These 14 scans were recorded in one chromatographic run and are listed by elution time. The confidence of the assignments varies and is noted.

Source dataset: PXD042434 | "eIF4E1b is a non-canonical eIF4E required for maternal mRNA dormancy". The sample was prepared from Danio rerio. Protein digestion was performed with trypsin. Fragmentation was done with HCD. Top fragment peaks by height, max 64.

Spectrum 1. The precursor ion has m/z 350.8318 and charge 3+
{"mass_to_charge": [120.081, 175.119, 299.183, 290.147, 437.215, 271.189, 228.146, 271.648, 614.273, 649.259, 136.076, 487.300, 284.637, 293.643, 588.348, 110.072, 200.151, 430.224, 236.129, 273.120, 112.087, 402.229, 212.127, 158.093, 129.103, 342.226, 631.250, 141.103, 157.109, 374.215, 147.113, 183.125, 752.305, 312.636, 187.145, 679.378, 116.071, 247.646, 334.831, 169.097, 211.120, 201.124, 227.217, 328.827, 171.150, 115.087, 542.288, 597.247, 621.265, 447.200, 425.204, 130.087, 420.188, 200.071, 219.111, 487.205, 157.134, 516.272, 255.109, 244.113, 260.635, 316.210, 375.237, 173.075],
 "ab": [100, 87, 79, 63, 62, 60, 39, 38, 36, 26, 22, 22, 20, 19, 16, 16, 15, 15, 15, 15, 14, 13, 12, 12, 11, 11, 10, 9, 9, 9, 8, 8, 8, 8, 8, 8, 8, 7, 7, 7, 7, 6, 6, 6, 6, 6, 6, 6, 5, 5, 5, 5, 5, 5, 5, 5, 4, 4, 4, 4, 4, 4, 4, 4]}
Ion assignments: 112.087 (imm. R-NH3) | 120.081 (imm. F) | 157.109 (y1-H2O) | 158.093 (y1-NH3) | 175.119 (y1) | 200.151 (a2) | 211.120 (b2-NH3) | 219.111 (y3++) | 228.146 (b2) | 271.189 (a3) | 273.120 (y2-NH3) | 290.147 (y2) | 299.183 (b3) | 402.229 (a4) | 420.188 (y3-NH3) | 430.224 (b4) | 437.215 (y3) | 597.247 (b6-NH3) | 614.273 (b6) | 621.265 (y5) | 752.305 (y6)
Shortlist:
#1 RAAMS[-18.0106]DFDR (possible)
#2 RAAMSD[-18.0106]FDR (possible)
Precursor neutral mass: 1049.474 Da

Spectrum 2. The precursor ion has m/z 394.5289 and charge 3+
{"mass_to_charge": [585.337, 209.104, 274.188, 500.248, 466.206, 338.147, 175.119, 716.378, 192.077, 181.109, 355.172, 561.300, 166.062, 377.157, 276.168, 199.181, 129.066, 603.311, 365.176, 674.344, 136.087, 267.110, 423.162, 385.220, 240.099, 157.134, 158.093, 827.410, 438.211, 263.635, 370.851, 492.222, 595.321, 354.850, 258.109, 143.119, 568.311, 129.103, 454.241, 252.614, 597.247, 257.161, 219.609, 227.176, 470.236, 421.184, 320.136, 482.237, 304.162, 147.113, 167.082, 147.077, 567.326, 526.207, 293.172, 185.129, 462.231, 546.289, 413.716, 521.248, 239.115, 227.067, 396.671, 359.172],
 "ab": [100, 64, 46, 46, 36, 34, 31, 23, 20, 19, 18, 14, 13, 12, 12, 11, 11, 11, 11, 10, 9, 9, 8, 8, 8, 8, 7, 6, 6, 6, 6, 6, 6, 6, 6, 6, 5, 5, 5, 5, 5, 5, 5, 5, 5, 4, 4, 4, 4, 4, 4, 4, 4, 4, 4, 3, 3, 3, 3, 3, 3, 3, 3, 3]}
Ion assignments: 158.093 (y1-NH3) | 175.119 (y1) | 181.109 (a2) | 209.104 (b2) | 239.115 (internal HE-CO) | 240.099 (internal EQ-H2O) | 257.161 (y2-NH3) | 258.109 (internal EQ) | 267.110 (internal HE) | 274.188 (y2) | 293.172 (y5++) | 320.136 (b3-H2O) | 338.147 (b3) | 370.851 (y9+++) | 385.220 (y3) | 413.716 (y7-H2O++) | 438.211 (a4) | 454.241 (y4-H2O) | 466.206 (b4) | 526.207 (internal HEQM) | 567.326 (y5-H2O) | 568.311 (y5-NH3) | 585.337 (y5) | 597.247 (b5) | 716.378 (y6) | 827.410 (y7-NH3)
Shortlist:
#1 AHEQMLSE[-18.0106]VR (possible)
#2 AHEQMLS[-18.0106]EVR (unlikely)
Precursor neutral mass: 1180.565 Da

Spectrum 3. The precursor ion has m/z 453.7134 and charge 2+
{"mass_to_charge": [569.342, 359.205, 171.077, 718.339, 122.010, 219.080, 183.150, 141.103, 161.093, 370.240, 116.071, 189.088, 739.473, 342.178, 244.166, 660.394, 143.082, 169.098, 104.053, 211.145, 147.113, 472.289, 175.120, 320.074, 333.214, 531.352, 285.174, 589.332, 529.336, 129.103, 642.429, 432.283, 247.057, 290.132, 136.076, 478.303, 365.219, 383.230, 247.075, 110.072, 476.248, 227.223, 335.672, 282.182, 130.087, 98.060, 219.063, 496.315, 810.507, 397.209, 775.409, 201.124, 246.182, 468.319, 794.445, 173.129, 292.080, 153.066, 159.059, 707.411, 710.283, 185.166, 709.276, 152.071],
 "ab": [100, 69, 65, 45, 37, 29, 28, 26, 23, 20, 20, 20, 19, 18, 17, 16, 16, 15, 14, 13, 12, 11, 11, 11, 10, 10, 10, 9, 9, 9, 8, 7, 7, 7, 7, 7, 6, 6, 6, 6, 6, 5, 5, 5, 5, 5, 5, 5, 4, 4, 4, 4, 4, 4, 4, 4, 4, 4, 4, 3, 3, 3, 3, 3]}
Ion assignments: 161.093 (a2) | 171.077 (b2-H2O) | 175.120 (y1) | 183.150 (internal PI-CO) | 189.088 (b2) | 211.145 (internal PI) | 219.063 (internal C[+45.9877]P-CO) | 247.057 (internal C[+45.9877]P) | 285.174 (y5++) | 320.074 (b3-H2O) | 342.178 (y3-NH3) | 359.205 (y3) | 472.289 (y4) | 569.342 (y5) | 718.339 (y6)
Shortlist:
#1 STC[+45.9877]PIPSR (probable)
Precursor neutral mass: 905.412 Da

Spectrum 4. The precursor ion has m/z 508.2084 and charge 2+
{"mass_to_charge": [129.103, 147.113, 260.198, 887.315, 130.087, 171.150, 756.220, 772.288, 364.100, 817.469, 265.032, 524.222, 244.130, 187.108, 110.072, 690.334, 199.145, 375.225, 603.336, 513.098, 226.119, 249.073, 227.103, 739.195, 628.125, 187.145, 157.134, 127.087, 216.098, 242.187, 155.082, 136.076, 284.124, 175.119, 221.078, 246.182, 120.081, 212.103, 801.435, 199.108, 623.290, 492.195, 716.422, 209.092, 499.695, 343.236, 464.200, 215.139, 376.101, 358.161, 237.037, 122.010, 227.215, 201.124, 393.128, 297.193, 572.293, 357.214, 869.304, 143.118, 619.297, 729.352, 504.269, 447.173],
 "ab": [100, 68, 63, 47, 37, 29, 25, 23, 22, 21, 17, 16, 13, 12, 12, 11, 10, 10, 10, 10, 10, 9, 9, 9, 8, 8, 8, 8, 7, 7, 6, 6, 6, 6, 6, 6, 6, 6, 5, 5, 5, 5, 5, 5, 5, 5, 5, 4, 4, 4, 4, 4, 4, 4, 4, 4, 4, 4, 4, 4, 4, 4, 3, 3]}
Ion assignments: 129.103 (y1-H2O) | 130.087 (y1-NH3) | 147.113 (y1) | 221.078 (internal C[+45.9877]V-CO) | 226.119 (b2-H2O) | 227.103 (b2-NH3) | 237.037 (internal DC[+45.9877]-CO) | 242.187 (y2-H2O) | 244.130 (b2) | 249.073 (internal C[+45.9877]V) | 260.198 (y2) | 265.032 (internal DC[+45.9877]) | 357.214 (y3-H2O) | 364.100 (internal DC[+45.9877]V) | 375.225 (y3) | 376.101 (b3-NH3) | 393.128 (b3) | 464.200 (a4) | 492.195 (b4) | 499.695 (precursor-NH3++) | 513.098 (internal DC[+45.9877]VC[+45.9877]) | 524.222 (y4) | 623.290 (y5) | 739.195 (b6-NH3) | 756.220 (b6) | 772.288 (y6) | 869.304 (b7) | 887.315 (y7)
Shortlist:
#1 KDC[+45.9877]VC[+45.9877]DLK (probable)
Precursor neutral mass: 1014.402 Da

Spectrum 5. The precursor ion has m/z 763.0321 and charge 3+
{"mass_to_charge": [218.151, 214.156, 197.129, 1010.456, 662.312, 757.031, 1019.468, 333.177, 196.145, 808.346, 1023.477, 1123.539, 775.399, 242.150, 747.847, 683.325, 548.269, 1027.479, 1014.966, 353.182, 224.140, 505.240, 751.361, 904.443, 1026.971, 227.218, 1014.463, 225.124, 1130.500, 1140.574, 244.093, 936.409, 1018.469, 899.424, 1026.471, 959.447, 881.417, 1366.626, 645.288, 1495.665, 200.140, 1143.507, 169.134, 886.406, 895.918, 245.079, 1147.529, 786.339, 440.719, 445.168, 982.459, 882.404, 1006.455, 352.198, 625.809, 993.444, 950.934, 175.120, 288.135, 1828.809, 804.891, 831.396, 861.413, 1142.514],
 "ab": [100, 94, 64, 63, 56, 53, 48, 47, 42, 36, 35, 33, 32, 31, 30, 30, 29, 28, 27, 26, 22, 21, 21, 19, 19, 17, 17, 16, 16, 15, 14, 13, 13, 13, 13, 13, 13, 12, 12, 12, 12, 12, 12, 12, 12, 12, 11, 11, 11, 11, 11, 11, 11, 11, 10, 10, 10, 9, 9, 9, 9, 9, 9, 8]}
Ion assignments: 200.140 (y2-H2O) | 214.156 (a2) | 218.151 (y2) | 224.140 (b2-H2O) | 225.124 (b2-NH3) | 242.150 (b2) | 244.093 (internal QD) | 245.079 (internal DE) | 333.177 (y3) | 352.198 (b3-H2O) | 353.182 (b3-NH3) | 440.719 (b7-H2O++) | 445.168 (internal NSQN[+0.9840]) | 505.240 (b8-H2O++) | 548.269 (y5) | 625.809 (b10-H2O++) | 645.288 (y6-NH3) | 662.312 (y6) | 683.325 (b11-H2O++) | 747.847 (b12-H2O++) | 757.031 (precursor-H2O+++) | 775.399 (y7) | 861.413 (b14-H2O++) | 881.417 (b7-NH3) | 886.406 (y15-H2O++) | 904.443 (y8) | 950.934 (y16-NH3++) | 959.447 (y16++) | 1010.456 (b8-NH3) | 1014.463 (y17-H2O++) | 1014.966 (y17-NH3++) | 1019.468 (y9) | 1023.477 (y17++) | 1026.471 (b17-H2O++) | 1026.971 (b17-NH3++) | 1027.479 (b8) | 1123.539 (b9-NH3) | 1130.500 (y10-NH3) | 1140.574 (b9) | 1147.529 (y10) | 1366.626 (b11-NH3) | 1495.665 (b12-NH3)
Shortlist:
#1 QIQQERDELQDEINSQN[+0.9840]AK (confident)
Modifications: deamidation on N17
Elemental formula: C92H151N29O39
Mass error: +0.9 ppm
Precursor neutral mass: 2286.074 Da
Residues whose order the peaks leave open: Q1-I2, Q4-E8, S15-Q16, A18-K19

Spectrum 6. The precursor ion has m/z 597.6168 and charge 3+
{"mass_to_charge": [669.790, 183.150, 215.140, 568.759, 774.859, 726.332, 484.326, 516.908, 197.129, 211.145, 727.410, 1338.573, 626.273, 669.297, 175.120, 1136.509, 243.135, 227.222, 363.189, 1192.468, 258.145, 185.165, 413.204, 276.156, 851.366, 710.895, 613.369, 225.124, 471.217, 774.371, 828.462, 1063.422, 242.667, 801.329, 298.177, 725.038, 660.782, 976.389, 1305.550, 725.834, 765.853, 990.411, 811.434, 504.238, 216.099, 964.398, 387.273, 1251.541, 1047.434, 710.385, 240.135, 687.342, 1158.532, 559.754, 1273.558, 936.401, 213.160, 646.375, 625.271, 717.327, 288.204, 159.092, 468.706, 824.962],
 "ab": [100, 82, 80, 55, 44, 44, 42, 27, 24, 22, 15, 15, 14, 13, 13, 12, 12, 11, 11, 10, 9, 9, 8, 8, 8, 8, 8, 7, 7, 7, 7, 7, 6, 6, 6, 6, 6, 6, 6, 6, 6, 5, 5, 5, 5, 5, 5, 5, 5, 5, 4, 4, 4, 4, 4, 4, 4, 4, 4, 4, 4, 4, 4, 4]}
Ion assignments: 183.150 (internal LP-CO) | 211.145 (internal LP) | 215.140 (a2) | 225.124 (b2-H2O) | 243.135 (b2) | 258.145 (y2-H2O) | 276.156 (y2) | 298.177 (internal PIS) | 363.189 (y3) | 413.204 (internal PISN[+0.9840]) | 504.238 (y8++) | 516.908 (y13+++) | 559.754 (y9-H2O++) | 568.759 (y9++) | 625.271 (y5) | 626.273 (y10++) | 660.782 (y11-H2O++) | 669.790 (y11++) | 717.327 (y12-H2O++) | 726.332 (y12++) | 765.853 (y13-H2O++) | 774.859 (y13++) | 851.366 (y7) | 1136.509 (y9) | 1251.541 (y10) | 1338.573 (y11)
Shortlist:
#1 ELPISN[+0.9840]ERPEC[+45.9877]LSEK (probable)
Precursor neutral mass: 1789.829 Da

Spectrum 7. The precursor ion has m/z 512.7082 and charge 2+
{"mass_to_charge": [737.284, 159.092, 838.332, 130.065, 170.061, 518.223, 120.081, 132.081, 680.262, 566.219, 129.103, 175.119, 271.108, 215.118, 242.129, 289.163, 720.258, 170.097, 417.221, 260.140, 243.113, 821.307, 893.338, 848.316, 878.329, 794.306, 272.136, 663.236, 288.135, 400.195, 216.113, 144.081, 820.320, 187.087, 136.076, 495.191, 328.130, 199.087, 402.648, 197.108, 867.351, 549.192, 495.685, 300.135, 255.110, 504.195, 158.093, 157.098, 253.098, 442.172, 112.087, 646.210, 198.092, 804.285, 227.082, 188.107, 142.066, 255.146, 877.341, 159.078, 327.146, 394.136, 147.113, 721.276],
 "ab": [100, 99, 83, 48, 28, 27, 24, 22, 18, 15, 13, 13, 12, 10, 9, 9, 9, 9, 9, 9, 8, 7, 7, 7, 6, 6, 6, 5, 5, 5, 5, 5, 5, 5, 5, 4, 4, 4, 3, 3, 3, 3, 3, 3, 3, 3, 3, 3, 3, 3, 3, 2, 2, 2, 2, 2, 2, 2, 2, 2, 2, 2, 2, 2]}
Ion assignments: 112.087 (imm. R-NH3) | 158.093 (y1-NH3) | 159.078 (internal TG) | 159.092 (imm. W) | 175.119 (y1) | 260.140 (a2) | 272.136 (y2-NH3) | 288.135 (b2) | 289.163 (y2) | 327.146 (b3-H2O) | 400.195 (y3-NH3) | 417.221 (y3) | 442.172 (b4-NH3) | 504.195 (precursor-NH3++) | 549.192 (y4-NH3) | 566.219 (y4) | 663.236 (y5-NH3) | 680.262 (y5) | 720.258 (y6-NH3) | 737.284 (y6) | 820.320 (y7-H2O) | 821.307 (y7-NH3) | 838.332 (y7)
Shortlist:
#1 WTGNC[+45.9877]QNR (probable)
Precursor neutral mass: 1023.402 Da

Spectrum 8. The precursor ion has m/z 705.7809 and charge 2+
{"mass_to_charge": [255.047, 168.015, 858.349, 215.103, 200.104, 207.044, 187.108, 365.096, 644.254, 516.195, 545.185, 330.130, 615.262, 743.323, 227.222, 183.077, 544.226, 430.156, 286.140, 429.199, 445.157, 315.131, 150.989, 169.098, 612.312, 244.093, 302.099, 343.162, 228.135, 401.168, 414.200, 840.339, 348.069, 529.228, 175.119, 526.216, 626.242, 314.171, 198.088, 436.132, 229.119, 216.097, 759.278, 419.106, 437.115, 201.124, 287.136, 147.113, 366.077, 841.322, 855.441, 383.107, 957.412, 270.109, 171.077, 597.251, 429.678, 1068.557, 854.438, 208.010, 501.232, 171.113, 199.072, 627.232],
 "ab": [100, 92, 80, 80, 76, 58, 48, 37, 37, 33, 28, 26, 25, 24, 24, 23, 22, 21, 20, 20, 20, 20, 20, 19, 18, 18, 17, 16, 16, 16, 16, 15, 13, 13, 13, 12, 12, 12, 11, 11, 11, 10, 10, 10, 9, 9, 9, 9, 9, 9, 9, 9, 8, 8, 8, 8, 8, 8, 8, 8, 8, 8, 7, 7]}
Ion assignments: 168.015 (y1) | 171.113 (internal VA) | 187.108 (a2) | 198.088 (internal QS-H2O) | 200.104 (internal AQ) | 215.103 (b2) | 216.097 (internal QS) | 244.093 (internal QD) | 255.047 (y2) | 286.140 (internal DVA) | 287.136 (internal AQS) | 302.099 (internal DDA) | 314.171 (b3) | 315.131 (internal DAQ) | 330.130 (internal DVD) | 343.162 (internal QDV) | 365.096 (y3-H2O) | 366.077 (y3-NH3) | 383.107 (y3) | 401.168 (internal VDDA) | 414.200 (internal AQDV) | 429.199 (b4) | 430.156 (internal DDAQ) | 436.132 (y4-H2O) | 437.115 (y4-NH3) | 445.157 (internal DVDD) | 526.216 (b5-H2O) | 544.226 (b5) | 597.251 (b6-H2O) | 615.262 (b6) | 743.323 (b7) | 840.339 (b8-H2O) | 841.322 (b8-NH3) | 858.349 (b8) | 957.412 (b9)
Shortlist:
#1 VDVDDAQDVAQSC[+45.9877] (probable)
Precursor neutral mass: 1409.547 Da

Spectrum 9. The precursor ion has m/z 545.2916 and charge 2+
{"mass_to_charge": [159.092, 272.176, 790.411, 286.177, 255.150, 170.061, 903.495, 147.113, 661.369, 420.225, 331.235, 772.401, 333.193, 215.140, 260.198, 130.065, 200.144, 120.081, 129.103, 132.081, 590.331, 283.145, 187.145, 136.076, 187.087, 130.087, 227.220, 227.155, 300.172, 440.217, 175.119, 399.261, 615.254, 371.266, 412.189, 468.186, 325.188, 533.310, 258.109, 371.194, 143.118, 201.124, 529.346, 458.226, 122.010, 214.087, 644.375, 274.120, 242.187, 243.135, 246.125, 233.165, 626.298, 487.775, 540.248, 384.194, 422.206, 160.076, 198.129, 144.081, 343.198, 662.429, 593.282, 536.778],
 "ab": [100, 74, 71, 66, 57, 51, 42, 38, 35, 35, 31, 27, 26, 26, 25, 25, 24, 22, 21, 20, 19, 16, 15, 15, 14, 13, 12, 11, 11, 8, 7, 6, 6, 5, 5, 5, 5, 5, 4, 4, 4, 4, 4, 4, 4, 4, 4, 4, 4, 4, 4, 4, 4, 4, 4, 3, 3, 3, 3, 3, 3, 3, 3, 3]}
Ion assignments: 129.103 (y1-H2O) | 130.087 (y1-NH3) | 147.113 (y1) | 159.092 (imm. W) | 201.124 (internal LS) | 215.140 (internal LE-CO) | 243.135 (internal LE) | 246.125 (internal SW-CO) | 258.109 (internal EAG) | 272.176 (a2) | 274.120 (internal SW) | 300.172 (b2) | 333.193 (y2) | 371.194 (internal LEAG) | 420.225 (y3) | 533.310 (y4) | 536.778 (precursor-NH3++) | 590.331 (y5) | 661.369 (y6) | 772.401 (y7-H2O) | 790.411 (y7) | 903.495 (y8)
Shortlist:
#1 WLEAGLSWK (confident)
Modifications: none
Elemental formula: C53H76N12O13
Mass error: +2.9 ppm
Precursor neutral mass: 1088.569 Da
Residues whose order the peaks leave open: none

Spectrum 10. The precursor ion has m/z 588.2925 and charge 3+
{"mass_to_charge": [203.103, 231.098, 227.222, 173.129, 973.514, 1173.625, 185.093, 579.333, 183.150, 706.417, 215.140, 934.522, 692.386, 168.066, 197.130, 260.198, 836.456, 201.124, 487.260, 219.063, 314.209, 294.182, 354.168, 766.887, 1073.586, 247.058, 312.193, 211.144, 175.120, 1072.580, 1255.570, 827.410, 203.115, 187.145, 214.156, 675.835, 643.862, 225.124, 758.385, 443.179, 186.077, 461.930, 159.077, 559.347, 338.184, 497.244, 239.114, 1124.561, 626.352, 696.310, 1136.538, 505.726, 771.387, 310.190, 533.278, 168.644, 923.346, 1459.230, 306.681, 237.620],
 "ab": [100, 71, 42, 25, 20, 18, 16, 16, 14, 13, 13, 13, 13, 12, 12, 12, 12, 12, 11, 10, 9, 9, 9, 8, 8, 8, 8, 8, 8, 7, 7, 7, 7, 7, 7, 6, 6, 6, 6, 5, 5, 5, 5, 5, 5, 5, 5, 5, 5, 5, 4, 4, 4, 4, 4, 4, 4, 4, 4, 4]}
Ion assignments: 173.129 (internal TV-CO) | 183.150 (internal PI-CO) | 187.145 (y3++) | 197.130 (internal IT-H2O) | 201.124 (internal TV) | 203.103 (a2) | 211.144 (internal PI) | 215.140 (internal IT) | 219.063 (internal C[+45.9877]P-CO) | 231.098 (b2) | 239.114 (internal HT) | 247.058 (internal C[+45.9877]P) | 260.198 (y2) | 294.182 (internal PIT-H2O) | 312.193 (internal PIT) | 314.209 (internal ITV) | 338.184 (internal TVH) | 461.930 (y12+++) | 487.260 (y8++) | 505.726 (b9-H2O++) | 643.862 (y11++) | 692.386 (y12++) | 766.887 (y13++) | 836.456 (y7) | 973.514 (y8) | 1072.580 (y9) | 1073.586 (y9 M+1) | 1173.625 (y10)
Shortlist:
#1 TEC[+45.9877]PITVHTW[+31.9898]GSLIK (unlikely)
Precursor neutral mass: 1761.856 Da

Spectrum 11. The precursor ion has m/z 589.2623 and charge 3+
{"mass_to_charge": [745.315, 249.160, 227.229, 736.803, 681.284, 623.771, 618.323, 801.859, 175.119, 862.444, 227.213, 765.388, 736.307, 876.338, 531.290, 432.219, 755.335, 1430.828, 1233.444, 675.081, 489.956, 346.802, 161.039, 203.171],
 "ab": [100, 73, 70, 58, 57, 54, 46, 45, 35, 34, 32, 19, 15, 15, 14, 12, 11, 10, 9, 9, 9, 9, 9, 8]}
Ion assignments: 175.119 (y1) | 249.160 (a2) | 432.219 (y3) | 531.290 (y4) | 618.323 (y5) | 681.284 (y11++) | 736.307 (y12-H2O++) | 736.803 (y12-NH3++) | 745.315 (y12++) | 755.335 (b6) | 765.388 (y6) | 801.859 (y13++) | 862.444 (y7)
Shortlist:
#1 YLQDVNC[+45.9877]PFSVQER and a sodium ion in place of a proton (+21.982 Da), position not fixed by the fragments (possible)
Precursor neutral mass: 1764.765 Da

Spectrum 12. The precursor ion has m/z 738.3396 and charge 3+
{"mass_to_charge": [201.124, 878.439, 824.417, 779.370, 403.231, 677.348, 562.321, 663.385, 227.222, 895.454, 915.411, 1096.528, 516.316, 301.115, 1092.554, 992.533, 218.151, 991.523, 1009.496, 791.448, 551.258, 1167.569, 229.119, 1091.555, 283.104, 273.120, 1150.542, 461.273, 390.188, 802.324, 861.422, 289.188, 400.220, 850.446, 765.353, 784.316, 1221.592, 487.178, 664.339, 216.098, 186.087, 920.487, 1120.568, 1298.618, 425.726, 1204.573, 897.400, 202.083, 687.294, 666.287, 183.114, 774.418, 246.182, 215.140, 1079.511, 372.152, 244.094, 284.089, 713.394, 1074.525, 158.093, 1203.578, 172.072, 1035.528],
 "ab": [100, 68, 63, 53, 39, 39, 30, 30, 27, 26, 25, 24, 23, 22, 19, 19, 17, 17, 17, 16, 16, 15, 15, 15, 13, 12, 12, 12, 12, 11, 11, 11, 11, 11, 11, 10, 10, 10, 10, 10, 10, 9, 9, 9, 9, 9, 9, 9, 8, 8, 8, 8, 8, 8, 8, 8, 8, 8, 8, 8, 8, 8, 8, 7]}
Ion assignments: 158.093 (internal GQ-CO) | 186.087 (internal GQ) | 201.124 (a2) | 202.083 (internal SN) | 216.098 (internal SQ) | 229.119 (b2) | 246.182 (y2) | 273.120 (internal ASN) | 301.115 (internal N[+0.9840]GQ) | 372.152 (internal N[+0.9840]GQA) | 461.273 (y4) | 562.321 (y5) | 677.348 (y6) | 784.316 (b8-H2O) | 802.324 (b8) | 824.417 (y7) | 895.454 (y8) | 897.400 (b9-H2O) | 915.411 (b9) | 1009.496 (y9) | 1079.511 (y10-NH3) | 1096.528 (y10) | 1150.542 (y11-NH3) | 1167.569 (y11) | 1298.618 (y12)
Shortlist:
#1 DLN[+0.9840]GQADSLMASNAFDTSQVK (likely)
#2 DLNGQ[+0.9840]ADSLMASNAFDTSQVK (unlikely)
Precursor neutral mass: 2211.997 Da

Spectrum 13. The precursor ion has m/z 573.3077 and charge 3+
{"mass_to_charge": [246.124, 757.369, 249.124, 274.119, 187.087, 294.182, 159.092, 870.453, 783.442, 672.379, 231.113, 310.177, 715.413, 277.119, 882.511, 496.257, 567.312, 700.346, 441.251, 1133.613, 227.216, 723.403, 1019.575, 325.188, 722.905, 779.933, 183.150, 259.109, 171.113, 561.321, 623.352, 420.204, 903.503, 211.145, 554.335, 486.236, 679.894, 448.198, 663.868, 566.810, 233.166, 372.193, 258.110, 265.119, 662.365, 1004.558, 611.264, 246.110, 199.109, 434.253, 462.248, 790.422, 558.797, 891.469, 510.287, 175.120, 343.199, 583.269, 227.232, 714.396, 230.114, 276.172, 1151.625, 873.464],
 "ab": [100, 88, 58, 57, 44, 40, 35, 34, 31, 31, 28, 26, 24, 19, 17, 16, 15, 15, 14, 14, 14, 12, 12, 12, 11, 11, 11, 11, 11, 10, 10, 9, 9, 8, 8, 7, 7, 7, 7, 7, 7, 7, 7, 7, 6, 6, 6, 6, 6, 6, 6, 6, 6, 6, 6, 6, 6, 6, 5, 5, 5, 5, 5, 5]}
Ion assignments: 159.092 (imm. W) | 246.124 (a2) | 274.119 (b2) | 276.172 (y2-H2O) | 294.182 (y2) | 325.188 (internal PLN) | 343.199 (internal TQL) | 441.251 (y3) | 462.248 (internal PLNH) | 510.287 (y8++) | 554.335 (y4) | 558.797 (y9-NH3++) | 567.312 (y9++) | 662.365 (internal PLNHVT) | 663.868 (y11-NH3++) | 672.379 (y11++) | 714.396 (y12-NH3++) | 722.905 (y12++) | 723.403 (y12++ M+1) | 783.442 (y6) | 882.511 (y7) | 1019.575 (y8) | 1133.613 (y9)
Shortlist:
#1 SWTPLNHVTQLFFK (confident)
Modifications: none
Elemental formula: C83H120N20O20
Mass error: +1.5 ppm
Precursor neutral mass: 1716.901 Da
Residues whose order the peaks leave open: S1-W2, P4-L5, T9-Q10, F13-K14

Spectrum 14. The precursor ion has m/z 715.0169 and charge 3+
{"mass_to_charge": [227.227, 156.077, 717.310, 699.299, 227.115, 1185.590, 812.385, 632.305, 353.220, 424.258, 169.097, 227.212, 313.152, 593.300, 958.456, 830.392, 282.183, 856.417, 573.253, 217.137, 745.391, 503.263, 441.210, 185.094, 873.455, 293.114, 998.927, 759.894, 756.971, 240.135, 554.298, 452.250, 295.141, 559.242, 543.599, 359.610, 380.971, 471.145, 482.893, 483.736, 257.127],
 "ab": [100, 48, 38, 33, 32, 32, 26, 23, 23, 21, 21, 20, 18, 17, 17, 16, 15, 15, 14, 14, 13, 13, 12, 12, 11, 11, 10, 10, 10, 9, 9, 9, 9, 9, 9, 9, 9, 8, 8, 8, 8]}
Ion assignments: 156.077 (y1) | 169.097 (b2) | 185.094 (internal PS) | 227.115 (y2) | 240.135 (b3) | 257.127 (internal QQ) | 282.183 (internal PAL) | 293.114 (internal EY) | 295.141 (internal QPS-H2O) | 313.152 (internal QPS) | 353.220 (b4) | 424.258 (b5) | 441.210 (internal QPSQ) | 503.263 (y4) | 554.298 (internal PSQQL) | 559.242 (internal PALAC[+45.9877]G) | 573.253 (b6) | 593.300 (y10++) | 632.305 (y5) | 699.299 (b8-H2O) | 717.310 (b8) | 745.391 (y6) | 812.385 (b9-H2O) | 830.392 (b9) | 856.417 (y7-NH3) | 873.455 (y7) | 958.456 (b10) | 1185.590 (y10)
Shortlist:
#1 APALAC[+45.9877]GSIQPSQQLEYLAH (probable)
Precursor neutral mass: 2142.029 Da